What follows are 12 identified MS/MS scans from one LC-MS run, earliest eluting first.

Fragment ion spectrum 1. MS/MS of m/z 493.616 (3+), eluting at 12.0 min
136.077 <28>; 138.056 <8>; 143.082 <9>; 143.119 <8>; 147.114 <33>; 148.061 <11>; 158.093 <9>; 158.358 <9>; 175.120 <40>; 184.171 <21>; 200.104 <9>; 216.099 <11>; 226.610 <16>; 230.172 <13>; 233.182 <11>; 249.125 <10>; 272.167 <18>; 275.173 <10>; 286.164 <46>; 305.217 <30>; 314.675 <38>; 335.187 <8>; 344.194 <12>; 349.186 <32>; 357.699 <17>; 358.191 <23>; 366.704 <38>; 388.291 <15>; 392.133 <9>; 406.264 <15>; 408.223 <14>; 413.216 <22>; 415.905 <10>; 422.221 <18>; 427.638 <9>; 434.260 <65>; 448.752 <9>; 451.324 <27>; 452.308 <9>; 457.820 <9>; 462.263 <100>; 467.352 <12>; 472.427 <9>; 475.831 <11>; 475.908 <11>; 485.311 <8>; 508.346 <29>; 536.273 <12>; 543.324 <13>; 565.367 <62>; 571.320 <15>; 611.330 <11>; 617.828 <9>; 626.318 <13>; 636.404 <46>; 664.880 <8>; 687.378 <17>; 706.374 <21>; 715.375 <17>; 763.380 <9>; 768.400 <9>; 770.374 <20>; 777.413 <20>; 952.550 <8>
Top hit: [TMTpro]-EHGSQAGGK[TMTpro]
Certainty: very high
Formula: C50[13C]14H105N15[15N]4O20; Monoisotopic mass: 1477.8134 Da; From protein: Clustered mitochondria protein homolog (Cluh, A0A0R4J140); Position in protein: 19-27; Taxon: Mus musculus; Measured neutral mass: 1477.826 Da
Peak identities: 286.164 b2++ | 305.217 tag ion | 314.675 b3++ | 349.186 b4-H2O++ | 358.191 b4++ | 406.264 a1 | 413.216 b5-H2O++ | 422.221 b5++ | 434.260 b1 | 451.324 y1 | 508.346 y2 | 543.324 a2 | 565.367 y3 | 571.320 b2 | 636.404 y4 | 687.378 a4 | 715.375 b4

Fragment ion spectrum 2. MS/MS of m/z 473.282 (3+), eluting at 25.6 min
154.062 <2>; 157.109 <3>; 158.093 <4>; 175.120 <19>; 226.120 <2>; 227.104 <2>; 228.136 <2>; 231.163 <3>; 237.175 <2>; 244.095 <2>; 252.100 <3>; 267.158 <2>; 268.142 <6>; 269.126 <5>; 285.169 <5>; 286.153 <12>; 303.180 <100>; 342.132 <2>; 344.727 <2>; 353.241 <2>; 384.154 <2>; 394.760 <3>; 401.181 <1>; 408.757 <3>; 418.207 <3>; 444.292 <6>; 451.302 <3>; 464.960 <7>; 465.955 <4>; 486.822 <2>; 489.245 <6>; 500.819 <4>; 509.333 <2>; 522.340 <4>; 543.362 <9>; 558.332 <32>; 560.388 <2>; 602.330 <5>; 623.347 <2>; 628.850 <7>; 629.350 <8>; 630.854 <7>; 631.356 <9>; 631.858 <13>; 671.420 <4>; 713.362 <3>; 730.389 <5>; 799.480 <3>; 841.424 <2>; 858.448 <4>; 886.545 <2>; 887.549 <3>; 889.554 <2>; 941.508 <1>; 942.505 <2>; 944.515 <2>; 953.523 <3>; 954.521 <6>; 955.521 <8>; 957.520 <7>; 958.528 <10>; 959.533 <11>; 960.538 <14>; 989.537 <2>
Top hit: [TMTpro]-RVQQLADQR
Certainty: very high
Formula: C53[13C]7H105N19[15N]2O18; Monoisotopic mass: 1416.8122 Da; From protein: UDP-N-acetylhexosamine pyrophosphorylase-like protein 1 (Uap1l1, Q3TW96); Position in protein: 148-156; Taxon: Mus musculus; Measured neutral mass: 1416.824 Da
Peak identities: 157.109 y1-H2O | 158.093 y1-NH3 | 175.120 y1 | 228.136 int VQ | 231.163 b1++ | 244.095 int DQ | 285.169 y2-H2O | 286.153 y2-NH3 | 303.180 y2 | 344.727 b3++ | 401.181 y3-NH3 | 408.757 b4++ | 418.207 y3 | 489.245 y4 | 500.819 b6++ | 543.362 b2-NH3 | 558.332 b7++ | 560.388 b2 | 602.330 y5 | 671.420 b3-NH3 | 713.362 y6-NH3 | 730.389 y6 | 799.480 b4-NH3 | 841.424 y7-NH3 | 858.448 y7 | 957.520 y8

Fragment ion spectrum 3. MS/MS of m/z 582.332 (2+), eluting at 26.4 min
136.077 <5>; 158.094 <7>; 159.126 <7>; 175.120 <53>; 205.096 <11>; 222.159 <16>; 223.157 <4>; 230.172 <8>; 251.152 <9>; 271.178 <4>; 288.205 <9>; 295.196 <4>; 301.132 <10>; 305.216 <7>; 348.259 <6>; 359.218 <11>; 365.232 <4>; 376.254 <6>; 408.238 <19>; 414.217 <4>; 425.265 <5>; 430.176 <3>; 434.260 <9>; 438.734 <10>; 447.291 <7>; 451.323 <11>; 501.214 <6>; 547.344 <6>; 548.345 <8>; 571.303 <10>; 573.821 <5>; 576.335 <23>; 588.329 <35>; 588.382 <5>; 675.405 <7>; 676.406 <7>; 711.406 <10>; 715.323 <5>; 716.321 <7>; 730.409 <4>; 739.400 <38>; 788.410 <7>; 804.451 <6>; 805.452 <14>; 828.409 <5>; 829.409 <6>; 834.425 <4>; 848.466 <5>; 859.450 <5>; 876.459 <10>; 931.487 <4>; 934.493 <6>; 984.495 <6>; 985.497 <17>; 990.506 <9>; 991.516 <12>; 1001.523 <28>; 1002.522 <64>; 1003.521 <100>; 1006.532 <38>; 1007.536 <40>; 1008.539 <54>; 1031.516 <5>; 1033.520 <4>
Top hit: [TMTpro]-AAEYHLR
Certainty: very high
Formula: C46[13C]7H83N13[15N]2O14; Monoisotopic mass: 1162.6419 Da; From protein: G-protein-signaling modulator 1 (Gpsm1, Q6IR34); Position in protein: 305-311; Taxon: Mus musculus; Measured neutral mass: 1162.649 Da
Peak identities: 136.077 imm. Y | 158.094 y1-NH3 | 175.120 y1 | 271.178 y2-NH3 | 288.205 y2 | 305.216 tag ion | 348.259 a1 | 376.254 b1 | 408.238 y3-NH3 | 414.217 int YHL | 425.265 y3 | 430.176 int EYH | 438.734 b5++ | 447.291 b2 | 501.214 int AEYH | 548.345 a3 | 571.303 y4-NH3 | 573.821 p-NH3++ | 576.335 b3 | 588.329 y4 | 711.406 a4 | 739.400 b4 | 788.410 y6 | 848.466 a5 | 876.459 b5

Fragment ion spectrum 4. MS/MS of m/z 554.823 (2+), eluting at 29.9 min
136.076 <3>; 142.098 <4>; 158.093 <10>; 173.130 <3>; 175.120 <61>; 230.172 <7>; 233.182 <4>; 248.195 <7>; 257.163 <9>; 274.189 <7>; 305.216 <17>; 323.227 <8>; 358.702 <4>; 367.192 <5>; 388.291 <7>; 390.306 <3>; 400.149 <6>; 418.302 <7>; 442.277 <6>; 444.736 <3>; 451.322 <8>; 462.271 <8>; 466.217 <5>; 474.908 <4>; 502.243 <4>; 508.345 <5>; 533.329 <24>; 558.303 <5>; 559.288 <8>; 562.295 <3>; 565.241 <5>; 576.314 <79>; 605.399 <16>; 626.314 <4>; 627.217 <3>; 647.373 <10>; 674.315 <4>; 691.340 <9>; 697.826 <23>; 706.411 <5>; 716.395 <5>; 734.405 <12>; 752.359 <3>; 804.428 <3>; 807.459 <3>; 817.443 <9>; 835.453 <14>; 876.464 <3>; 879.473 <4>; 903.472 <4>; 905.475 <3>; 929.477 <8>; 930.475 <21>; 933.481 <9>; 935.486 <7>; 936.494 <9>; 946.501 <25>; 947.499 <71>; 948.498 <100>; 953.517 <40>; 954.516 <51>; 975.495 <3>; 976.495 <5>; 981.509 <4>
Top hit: [TMTpro]-LDNSTVR
Certainty: very high
Formula: C40[13C]7H82N12[15N]2O16; Monoisotopic mass: 1107.6209 Da; From protein: Liprin-alpha-2 (Ppfia2, Q8BSS9); Position in protein: 1247-1253; Taxon: Mus musculus; Measured neutral mass: 1107.631 Da
Peak identities: 158.093 y1-NH3 | 175.120 y1 | 257.163 y2-NH3 | 274.189 y2 | 305.216 tag ion | 390.306 a1 | 418.302 b1 | 462.271 y4 | 533.329 b2 | 558.303 y5-H2O | 559.288 y5-NH3 | 576.314 y5 | 647.373 b3 | 674.315 y6-NH3 | 691.340 y6 | 706.411 a4 | 716.395 b4-H2O | 734.405 b4 | 807.459 a5 | 817.443 b5-H2O | 835.453 b5

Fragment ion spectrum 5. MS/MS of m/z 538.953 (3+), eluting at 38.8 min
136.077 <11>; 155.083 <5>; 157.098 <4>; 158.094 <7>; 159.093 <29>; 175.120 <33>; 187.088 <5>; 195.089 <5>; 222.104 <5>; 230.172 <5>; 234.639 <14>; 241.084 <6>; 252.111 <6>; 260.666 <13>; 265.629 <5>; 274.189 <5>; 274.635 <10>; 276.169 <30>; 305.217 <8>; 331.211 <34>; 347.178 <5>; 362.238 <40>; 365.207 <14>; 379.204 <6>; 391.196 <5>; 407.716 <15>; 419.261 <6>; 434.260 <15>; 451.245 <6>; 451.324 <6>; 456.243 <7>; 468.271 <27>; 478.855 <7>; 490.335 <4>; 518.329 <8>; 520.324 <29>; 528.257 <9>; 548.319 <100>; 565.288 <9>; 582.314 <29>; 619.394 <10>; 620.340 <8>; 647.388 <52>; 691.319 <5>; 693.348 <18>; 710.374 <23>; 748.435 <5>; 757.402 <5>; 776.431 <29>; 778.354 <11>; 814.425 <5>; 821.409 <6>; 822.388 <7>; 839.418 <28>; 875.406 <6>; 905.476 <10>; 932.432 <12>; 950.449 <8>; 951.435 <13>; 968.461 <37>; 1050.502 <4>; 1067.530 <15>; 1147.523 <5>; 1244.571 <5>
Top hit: [TMTpro]-GWVEEQNHGVR
Certainty: very high
Formula: C64[13C]7H108N20[15N]2O21; Monoisotopic mass: 1613.8235 Da; From protein: Sentrin-specific protease 2 (Senp2, Q91ZX6); Position in protein: 254-264; Taxon: Mus musculus; Measured neutral mass: 1613.837 Da
Peak identities: 157.098 int GV | 158.094 y1-NH3 | 159.093 imm. W | 175.120 y1 | 195.089 int HG | 234.639 y4++ | 252.111 int NH | 274.189 y2 | 305.217 tag ion | 331.211 y3 | 347.178 y6-NH3++ | 362.238 b1 | 451.245 y4-NH3 | 468.271 y4 | 520.324 a2 | 548.319 b2 | 565.288 y5-NH3 | 582.314 y5 | 619.394 a3 | 647.388 b3 | 693.348 y6-NH3 | 710.374 y6 | 748.435 a4 | 776.431 b4 | 821.409 y7-H2O | 822.388 y7-NH3 | 839.418 y7 | 905.476 b5 | 950.449 y8-H2O | 951.435 y8-NH3 | 968.461 y8 | 1050.502 y9-NH3 | 1067.530 y9

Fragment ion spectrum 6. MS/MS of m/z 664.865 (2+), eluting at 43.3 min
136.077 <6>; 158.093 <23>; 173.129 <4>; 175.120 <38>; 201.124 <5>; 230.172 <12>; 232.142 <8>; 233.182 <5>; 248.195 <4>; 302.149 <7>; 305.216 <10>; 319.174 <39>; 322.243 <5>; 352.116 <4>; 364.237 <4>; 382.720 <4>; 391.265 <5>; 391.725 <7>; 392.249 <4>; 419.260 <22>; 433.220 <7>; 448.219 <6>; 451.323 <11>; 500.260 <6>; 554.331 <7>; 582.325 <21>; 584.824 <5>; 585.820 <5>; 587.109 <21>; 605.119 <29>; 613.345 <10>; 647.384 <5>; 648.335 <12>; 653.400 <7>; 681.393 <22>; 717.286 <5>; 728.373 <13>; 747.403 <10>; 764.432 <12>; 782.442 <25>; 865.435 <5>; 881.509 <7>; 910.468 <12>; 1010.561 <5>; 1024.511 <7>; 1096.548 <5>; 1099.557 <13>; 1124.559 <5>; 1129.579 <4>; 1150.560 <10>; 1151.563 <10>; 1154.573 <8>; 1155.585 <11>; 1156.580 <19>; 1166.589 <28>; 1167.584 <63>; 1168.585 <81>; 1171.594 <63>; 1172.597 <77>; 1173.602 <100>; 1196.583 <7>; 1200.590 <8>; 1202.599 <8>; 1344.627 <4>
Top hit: [TMTpro]-NYVTVESGR
Certainty: very high
Formula: C51[13C]7H94N14[15N]2O19; Monoisotopic mass: 1327.7057 Da; From protein: DNA topoisomerase 3-beta-1 (Top3b, Q9Z321); Position in protein: 525-533; Taxon: Mus musculus; Measured neutral mass: 1327.715 Da
Peak identities: 136.077 imm. Y | 158.093 y1-NH3 | 175.120 y1 | 232.142 y2 | 302.149 y3-NH3 | 305.216 tag ion | 319.174 y3 | 391.265 a1 | 419.260 b1 | 448.219 y4 | 554.331 a2 | 582.325 b2 | 648.335 y6 | 653.400 a3 | 681.393 b3 | 747.403 y7 | 764.432 b4-H2O | 782.442 b4 | 881.509 b5 | 910.468 y8 | 1010.561 b6

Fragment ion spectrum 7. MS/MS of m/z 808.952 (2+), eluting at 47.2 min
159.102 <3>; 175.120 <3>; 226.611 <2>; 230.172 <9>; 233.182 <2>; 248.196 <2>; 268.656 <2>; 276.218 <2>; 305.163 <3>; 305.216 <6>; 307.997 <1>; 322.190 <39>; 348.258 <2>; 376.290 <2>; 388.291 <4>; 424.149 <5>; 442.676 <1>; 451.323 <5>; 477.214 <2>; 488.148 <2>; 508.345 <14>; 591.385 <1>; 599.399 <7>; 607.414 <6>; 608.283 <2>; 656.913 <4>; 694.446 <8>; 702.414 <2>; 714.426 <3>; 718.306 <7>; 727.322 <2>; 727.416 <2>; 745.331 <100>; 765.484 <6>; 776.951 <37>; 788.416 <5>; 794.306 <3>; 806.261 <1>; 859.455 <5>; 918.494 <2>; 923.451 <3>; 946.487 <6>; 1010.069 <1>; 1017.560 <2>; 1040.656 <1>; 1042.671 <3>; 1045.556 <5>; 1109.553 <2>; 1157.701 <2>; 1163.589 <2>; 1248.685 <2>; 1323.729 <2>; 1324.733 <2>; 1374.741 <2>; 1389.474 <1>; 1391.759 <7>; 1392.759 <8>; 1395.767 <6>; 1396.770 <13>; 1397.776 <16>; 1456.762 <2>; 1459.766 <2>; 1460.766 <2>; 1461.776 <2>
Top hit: [Acetyl]-M[Oxidation]DDK[TMTpro]ASVGK[TMTpro]
Certainty: high
Formula: C56[13C]14H119N13[15N]4O23S; Monoisotopic mass: 1615.8737 Da; From protein: Rab GTPase-activating protein 1 (Rabgap1, A2AWA9); Position in protein: 1-9; Taxon: Mus musculus; Measured neutral mass: 1615.889 Da
Peak identities: 305.216 tag ion | 451.323 y1 | 508.345 y2 | 599.399 y6++ | 607.414 y3 | 656.913 y7++ | 694.446 y4 | 714.426 y8++ | 765.484 y5 | 776.951 p-CH4SO++ | 788.416 b4-CH4SO | 859.455 b5-CH4SO | 923.451 b5 | 946.487 b6-CH4SO | 1045.556 b7-CH4SO | 1109.553 b7

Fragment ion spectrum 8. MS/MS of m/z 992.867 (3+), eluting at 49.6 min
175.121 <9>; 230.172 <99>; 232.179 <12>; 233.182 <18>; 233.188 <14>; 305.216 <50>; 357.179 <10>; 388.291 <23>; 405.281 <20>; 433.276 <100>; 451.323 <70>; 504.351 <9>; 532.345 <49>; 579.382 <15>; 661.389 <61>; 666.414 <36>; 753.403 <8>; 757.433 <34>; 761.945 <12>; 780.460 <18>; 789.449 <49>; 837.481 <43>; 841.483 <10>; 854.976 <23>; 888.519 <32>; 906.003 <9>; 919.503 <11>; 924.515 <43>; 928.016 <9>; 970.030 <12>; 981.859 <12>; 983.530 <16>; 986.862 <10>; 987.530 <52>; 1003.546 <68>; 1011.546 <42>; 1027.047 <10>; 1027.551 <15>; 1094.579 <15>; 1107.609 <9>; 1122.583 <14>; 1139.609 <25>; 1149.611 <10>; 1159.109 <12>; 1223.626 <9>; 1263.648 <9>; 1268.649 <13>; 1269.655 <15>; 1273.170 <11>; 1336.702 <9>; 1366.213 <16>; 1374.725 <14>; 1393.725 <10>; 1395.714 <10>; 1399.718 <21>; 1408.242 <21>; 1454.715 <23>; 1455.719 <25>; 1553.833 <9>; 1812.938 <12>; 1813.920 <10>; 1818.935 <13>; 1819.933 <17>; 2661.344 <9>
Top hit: [TMTpro]-QVEQVDSK[TMTpro]GEEQSSGNSQK[TMTpro]
Certainty: very high
Formula: C105[13C]21H209N29[15N]6O46; Monoisotopic mass: 2975.5618 Da; From protein: ATP-dependent DNA helicase Q1 (Recql, Q9Z129); Position in protein: 607-625; Taxon: Mus musculus; Measured neutral mass: 2975.579 Da
Peak identities: 305.216 tag ion | 357.179 int VEQ | 405.281 a1 | 433.276 b1 | 451.323 y1 | 504.351 a2 | 532.345 b2 | 579.382 y2 | 661.389 b3 | 666.414 y3 | 761.945 b8++ | 780.460 y4 | 789.449 b4 | 837.481 y5 | 854.976 b10++ | 888.519 b5 | 919.503 b11++ | 924.515 y6 | 983.530 b12++ | 986.862 p-H2O+++ | 987.530 y13++ | 1003.546 b6 | 1011.546 y7 | 1027.047 b13++ | 1027.551 b13++ iso1 | 1094.579 y15++ | 1122.583 y8-NH3 | 1139.609 y8 | 1149.611 y16-H2O++ | 1263.648 b18++ | 1268.649 y9 | 1269.655 y9 iso1 | 1454.715 y11 | 1455.719 y11 iso1

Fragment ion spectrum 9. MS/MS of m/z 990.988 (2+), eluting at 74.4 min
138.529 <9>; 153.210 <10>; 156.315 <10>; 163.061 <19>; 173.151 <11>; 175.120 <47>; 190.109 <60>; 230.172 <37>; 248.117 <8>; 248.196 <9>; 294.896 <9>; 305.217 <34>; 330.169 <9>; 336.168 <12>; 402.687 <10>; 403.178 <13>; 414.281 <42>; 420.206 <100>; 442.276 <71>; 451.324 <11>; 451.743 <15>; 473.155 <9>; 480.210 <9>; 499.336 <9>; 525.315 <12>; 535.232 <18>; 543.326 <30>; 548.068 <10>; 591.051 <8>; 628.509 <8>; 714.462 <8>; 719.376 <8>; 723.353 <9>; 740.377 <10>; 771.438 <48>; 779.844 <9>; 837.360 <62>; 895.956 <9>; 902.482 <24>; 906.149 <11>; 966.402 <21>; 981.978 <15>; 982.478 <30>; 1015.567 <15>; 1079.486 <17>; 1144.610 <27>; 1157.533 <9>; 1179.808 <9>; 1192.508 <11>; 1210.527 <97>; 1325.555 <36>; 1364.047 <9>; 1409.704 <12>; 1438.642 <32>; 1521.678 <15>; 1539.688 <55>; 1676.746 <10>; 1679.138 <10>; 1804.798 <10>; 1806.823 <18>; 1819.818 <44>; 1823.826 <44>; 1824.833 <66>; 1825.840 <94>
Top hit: [TMTpro]-HTLDMLESSQDNMR
Certainty: very high
Formula: C74[13C]7H134N22[15N]2O29S2; Monoisotopic mass: 1979.9366 Da; From protein: Inactive phospholipase C-like protein 2 (Plcl2, Q8K394); Position in protein: 256-269; Taxon: Mus musculus; Measured neutral mass: 1979.961 Da
Peak identities: 175.120 y1 | 305.217 tag ion | 330.169 int TLD | 403.178 y3-NH3 | 414.281 a1 | 420.206 y3 | 442.276 b1 | 525.315 b2-H2O | 535.232 y4 | 543.326 b2 | 771.438 b4 | 837.360 y7 | 902.482 b5 | 966.402 y8 | 981.978 p-H2O++ | 982.478 p-NH3++ | 1015.567 b6 | 1079.486 y9 | 1144.610 b7 | 1192.508 y10-H2O | 1210.527 y10 | 1325.555 y11 | 1438.642 y12 | 1521.678 y13-H2O | 1539.688 y13

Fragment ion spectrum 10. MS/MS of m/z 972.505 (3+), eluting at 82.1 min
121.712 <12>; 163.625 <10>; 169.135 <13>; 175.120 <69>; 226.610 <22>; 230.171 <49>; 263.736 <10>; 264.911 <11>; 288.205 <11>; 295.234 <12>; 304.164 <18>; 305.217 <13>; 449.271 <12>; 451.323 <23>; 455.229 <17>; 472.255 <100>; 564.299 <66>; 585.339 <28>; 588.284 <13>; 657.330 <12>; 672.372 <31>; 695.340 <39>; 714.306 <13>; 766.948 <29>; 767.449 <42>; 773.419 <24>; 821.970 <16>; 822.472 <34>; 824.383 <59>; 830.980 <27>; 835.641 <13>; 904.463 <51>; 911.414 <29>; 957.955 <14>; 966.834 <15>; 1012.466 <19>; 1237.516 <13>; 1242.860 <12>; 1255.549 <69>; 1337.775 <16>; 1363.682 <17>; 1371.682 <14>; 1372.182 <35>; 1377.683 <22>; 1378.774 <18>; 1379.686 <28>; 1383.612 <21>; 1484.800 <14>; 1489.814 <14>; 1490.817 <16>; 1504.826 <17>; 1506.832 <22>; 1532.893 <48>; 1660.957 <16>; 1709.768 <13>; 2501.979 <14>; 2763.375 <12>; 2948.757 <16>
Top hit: [TMTpro]-GSDMESTQDQPVK[TMTpro]MTSLPAER
Certainty: very high
Formula: C109[13C]14H205N29[15N]4O43S2; Monoisotopic mass: 2914.4662 Da; From protein: Glycylpeptide N-tetradecanoyltransferase 1 (Nmt1, O70310); Position in protein: 68-88; Taxon: Mus musculus; Measured neutral mass: 2914.493 Da
Peak identities: 175.120 y1 | 304.164 y2 | 305.217 tag ion | 449.271 b2 | 455.229 y4-NH3 | 472.255 y4 | 564.299 b3 | 585.339 y5 | 672.372 y6 | 695.340 b4 | 766.948 y11++ | 767.449 y11++ iso1 | 773.419 y7 | 821.970 y12-H2O++ | 822.472 y12-NH3++ | 824.383 b5 | 830.980 y12++ | 904.463 y8 | 911.414 b6 | 966.834 p-NH3+++ | 1012.466 b7 | 1255.549 b9 | 1383.612 b10 | 1532.893 y11 | 1660.957 y12

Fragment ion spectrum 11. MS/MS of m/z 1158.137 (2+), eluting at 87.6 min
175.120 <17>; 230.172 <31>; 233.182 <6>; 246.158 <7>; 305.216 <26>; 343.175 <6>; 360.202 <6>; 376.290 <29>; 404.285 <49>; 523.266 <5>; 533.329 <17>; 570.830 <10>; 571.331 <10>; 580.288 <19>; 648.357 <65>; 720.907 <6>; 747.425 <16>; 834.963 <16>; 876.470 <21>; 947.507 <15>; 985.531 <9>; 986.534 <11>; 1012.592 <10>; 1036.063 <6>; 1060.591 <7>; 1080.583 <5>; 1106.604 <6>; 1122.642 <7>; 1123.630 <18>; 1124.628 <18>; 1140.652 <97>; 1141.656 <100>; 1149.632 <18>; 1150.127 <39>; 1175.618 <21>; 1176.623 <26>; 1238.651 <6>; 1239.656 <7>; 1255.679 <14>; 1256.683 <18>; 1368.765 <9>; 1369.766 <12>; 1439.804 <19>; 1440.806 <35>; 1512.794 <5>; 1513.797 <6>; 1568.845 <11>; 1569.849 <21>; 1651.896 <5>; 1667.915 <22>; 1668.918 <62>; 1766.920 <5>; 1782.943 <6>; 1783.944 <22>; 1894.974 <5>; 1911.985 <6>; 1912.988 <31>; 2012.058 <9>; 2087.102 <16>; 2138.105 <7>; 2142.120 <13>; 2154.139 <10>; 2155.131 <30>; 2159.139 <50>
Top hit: [TMTpro]-VEDVEALDQK[TMTpro]GYNAR
Certainty: very high
Formula: C88[13C]14H165N23[15N]4O33; Monoisotopic mass: 2314.2414 Da; From protein: Glycogen phosphorylase, brain form (Pygb, Q8CI94); Position in protein: 716-730; Taxon: Mus musculus; Measured neutral mass: 2314.259 Da
Peak identities: 175.120 y1 | 246.158 y2 | 305.216 tag ion | 343.175 y3-NH3 | 360.202 y3 | 376.290 a1 | 404.285 b1 | 523.266 y4 | 533.329 b2 | 570.830 y7++ | 571.331 y7++ iso1 | 580.288 y5 | 648.357 b3 | 747.425 b4 | 876.470 b5 | 947.507 b6 | 1012.592 y6 | 1060.591 b7 | 1123.630 y7-NH3 | 1124.628 y7-NH3 iso1 | 1140.652 y7 | 1141.656 y7 iso1 | 1149.632 p-NH3++ | 1150.127 p-NH3++ iso1 | 1175.618 b8 | 1176.623 b8 iso1 | 1238.651 y8-NH3 | 1239.656 y8-NH3 iso1 | 1255.679 y8 | 1256.683 y8 iso1 | 1368.765 y9 | 1369.766 y9 iso1 | 1439.804 y10 | 1568.845 y11 | 1667.915 y12 | 1782.943 y13 | 1894.974 y14-NH3 | 1911.985 y14

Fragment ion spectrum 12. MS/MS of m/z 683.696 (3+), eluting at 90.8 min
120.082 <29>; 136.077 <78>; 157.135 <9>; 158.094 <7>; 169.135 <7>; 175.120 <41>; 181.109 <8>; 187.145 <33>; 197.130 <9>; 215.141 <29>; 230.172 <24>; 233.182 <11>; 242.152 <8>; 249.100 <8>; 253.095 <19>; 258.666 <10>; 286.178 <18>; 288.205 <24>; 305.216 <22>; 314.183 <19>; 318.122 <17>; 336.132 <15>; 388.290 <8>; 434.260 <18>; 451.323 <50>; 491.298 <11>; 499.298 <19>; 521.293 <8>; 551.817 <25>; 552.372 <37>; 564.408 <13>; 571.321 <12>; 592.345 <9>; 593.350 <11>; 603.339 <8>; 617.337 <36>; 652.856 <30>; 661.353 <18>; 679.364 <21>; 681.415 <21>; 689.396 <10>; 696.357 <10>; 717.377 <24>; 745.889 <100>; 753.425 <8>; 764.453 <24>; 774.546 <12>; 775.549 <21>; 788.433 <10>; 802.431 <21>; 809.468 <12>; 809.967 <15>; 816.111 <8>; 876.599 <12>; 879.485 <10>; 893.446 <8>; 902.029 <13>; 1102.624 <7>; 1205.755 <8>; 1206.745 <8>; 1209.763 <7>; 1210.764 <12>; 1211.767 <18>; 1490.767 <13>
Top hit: [TMTpro]-GHQLSTLDEAFEELR
Certainty: high
Formula: C83[13C]7H142N22[15N]2O30; Monoisotopic mass: 2048.0499 Da; From protein: Tripartite motif-containing protein 44 (Trim44, Q9QXA7); Position in protein: 211-225; Taxon: Mus musculus; Measured neutral mass: 2048.066 Da
Peak identities: 120.082 imm. F | 158.094 y1-NH3 | 175.120 y1 | 288.205 y2 | 305.216 tag ion | 314.183 b3++ | 499.298 b2 | 809.468 b5-H2O | 893.446 y7

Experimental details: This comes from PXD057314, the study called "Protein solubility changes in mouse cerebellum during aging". The sample derives from Mus musculus. Experimental condition: run type: fraction series; material: cerebellum; fraction: 54. The sample was digested using trypsin. Instrument and fragmentation method: Orbitrap Exploris 480, HCD.